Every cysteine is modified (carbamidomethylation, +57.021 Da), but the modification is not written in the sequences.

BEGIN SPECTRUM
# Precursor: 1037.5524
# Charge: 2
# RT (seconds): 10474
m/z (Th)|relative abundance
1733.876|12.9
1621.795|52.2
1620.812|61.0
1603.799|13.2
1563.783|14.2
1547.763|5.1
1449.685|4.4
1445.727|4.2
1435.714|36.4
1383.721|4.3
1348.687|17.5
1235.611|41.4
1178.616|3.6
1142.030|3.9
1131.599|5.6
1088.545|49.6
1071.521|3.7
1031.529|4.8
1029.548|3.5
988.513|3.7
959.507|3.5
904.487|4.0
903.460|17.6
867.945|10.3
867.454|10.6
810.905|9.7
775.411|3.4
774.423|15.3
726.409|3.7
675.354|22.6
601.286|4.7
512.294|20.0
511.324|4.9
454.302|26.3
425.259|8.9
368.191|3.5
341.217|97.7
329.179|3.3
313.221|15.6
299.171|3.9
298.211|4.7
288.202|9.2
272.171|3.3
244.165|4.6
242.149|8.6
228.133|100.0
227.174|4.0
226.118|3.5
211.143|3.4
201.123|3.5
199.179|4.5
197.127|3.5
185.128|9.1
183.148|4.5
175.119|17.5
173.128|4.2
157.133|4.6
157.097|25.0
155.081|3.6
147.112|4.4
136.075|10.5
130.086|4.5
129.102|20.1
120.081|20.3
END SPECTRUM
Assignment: (+43.01)-LALIGQSLFGQEVYSHLR (0.99)
Modified residues: carbamylation on the N-terminus
Calculated mass: 2073.1007 Da
Mass error: -5.0 ppm
Matched intensity: 82%
Bond coverage: 17 of 17
Species: Homo sapiens
Precursor neutral mass: 2073.090 Da
Peaks accounted for: 120.081 is imm F, 129.102 is a1, 136.075 is imm Y, 157.097 is b1, 157.133 is internal AL-CO, 173.128 is internal SL-CO, 175.119 is y1, 185.128 is internal AL, 199.179 is internal LI-CO, 201.123 is internal SL, 227.174 is internal LI, 228.133 is b2, 288.202 is y2, 298.211 is internal ALI, 299.171 is internal IGQ, 313.221 is a3, 329.179 is internal QSL, 341.217 is b3, 425.259 is y3, 454.302 is b4, 511.324 is b5, 512.294 is y4, 675.354 is y5, 726.409 is b7, 774.423 is y6, 810.905 is y14++, 867.454 is y15++, 903.460 is y7, 959.507 is y17++, 1031.529 is y8, 1071.521 is y9-NH3, 1088.545 is y9, 1235.611 is y10, 1348.687 is y11, 1435.714 is y12, 1563.783 is y13, 1603.799 is y14-NH3, 1620.812 is y14, 1733.876 is y15

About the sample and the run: The sample originates from Homo sapiens. Experimental condition: run type: fraction series; strain: HEK293; material: cells; dose: 1 mg peptide; fraction: 03. Enzyme used for proteolysis: trypsin. The peptide ions were fragmented by HCD.